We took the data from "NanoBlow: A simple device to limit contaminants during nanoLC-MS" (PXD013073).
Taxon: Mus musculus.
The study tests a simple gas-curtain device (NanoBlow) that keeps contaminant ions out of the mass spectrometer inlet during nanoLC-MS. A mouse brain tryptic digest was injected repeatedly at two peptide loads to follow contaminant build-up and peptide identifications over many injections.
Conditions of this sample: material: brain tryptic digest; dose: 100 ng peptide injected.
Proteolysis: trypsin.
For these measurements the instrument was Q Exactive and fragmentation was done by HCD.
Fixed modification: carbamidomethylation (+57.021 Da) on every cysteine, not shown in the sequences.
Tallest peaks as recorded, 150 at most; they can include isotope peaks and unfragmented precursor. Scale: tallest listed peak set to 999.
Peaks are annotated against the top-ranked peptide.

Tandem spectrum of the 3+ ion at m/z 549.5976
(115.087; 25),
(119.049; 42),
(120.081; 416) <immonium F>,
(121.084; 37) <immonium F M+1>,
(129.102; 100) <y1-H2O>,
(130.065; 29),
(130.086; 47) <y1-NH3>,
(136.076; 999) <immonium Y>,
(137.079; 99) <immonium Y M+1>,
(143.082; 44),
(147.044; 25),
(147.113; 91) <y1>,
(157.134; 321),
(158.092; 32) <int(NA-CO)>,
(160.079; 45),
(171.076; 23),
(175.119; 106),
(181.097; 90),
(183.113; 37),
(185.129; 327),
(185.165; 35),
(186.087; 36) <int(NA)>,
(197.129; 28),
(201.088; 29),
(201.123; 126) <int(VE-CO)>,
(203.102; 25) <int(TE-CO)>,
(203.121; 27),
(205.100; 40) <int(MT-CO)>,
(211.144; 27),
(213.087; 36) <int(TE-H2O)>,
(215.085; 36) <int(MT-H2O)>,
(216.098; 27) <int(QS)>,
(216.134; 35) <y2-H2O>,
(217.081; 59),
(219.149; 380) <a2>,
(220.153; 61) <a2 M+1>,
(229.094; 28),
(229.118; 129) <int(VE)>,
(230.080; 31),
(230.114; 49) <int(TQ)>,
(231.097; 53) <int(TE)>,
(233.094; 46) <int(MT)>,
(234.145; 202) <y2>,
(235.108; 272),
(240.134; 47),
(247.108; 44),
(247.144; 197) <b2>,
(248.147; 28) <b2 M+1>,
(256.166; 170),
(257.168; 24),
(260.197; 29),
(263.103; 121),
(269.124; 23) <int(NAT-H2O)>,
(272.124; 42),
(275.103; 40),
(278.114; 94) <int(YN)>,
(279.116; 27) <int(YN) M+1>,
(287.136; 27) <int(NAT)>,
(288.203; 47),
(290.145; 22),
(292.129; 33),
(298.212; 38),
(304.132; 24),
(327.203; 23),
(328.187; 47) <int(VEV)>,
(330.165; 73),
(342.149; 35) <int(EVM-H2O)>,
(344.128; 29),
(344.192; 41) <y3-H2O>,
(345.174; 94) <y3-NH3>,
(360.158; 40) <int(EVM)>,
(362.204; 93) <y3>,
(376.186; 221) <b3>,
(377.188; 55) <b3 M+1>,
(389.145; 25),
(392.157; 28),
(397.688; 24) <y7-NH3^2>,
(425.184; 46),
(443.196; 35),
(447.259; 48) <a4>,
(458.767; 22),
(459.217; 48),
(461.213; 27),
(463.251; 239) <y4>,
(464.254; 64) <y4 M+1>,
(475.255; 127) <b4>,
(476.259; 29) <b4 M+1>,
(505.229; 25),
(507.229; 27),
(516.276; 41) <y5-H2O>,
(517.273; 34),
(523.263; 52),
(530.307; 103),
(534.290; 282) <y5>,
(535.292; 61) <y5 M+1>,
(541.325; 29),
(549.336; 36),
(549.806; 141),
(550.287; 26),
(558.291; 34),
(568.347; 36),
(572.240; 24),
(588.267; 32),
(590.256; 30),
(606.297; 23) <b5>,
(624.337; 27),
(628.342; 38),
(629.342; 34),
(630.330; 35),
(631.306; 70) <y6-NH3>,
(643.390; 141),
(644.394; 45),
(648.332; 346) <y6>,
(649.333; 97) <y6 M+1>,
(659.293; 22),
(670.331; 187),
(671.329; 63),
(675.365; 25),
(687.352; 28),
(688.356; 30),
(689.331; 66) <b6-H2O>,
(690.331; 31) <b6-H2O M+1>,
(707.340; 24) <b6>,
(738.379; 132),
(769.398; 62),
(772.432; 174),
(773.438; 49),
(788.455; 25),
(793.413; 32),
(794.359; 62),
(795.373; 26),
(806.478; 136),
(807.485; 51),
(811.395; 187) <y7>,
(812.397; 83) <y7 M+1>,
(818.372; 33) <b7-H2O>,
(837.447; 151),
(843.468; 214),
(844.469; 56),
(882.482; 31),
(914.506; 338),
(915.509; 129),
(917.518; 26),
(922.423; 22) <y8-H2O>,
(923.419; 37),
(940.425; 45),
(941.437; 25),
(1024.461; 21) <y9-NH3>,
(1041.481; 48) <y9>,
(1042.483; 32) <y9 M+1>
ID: FVEVMTEYNATQSK (99%)
Modified residues: none
Formula: C72H111N17O25S
Precursor error: +3.2 ppm
Explained intensity: 51%
Protein's organism: Mus musculus
Measured neutral mass: 1645.771 Da
Order not fixed by the main ion series: F1-V2
Probable second peptide in the scan: ALAAELNQLR (2+), giving 175.119 -> y1, 185.129 -> b2, 256.166 -> b3, 288.203 -> y2, 327.203 -> b4, 530.307 -> y4, 643.390 -> y5, 772.432 -> y6, 843.468 -> y7, 914.506 -> y8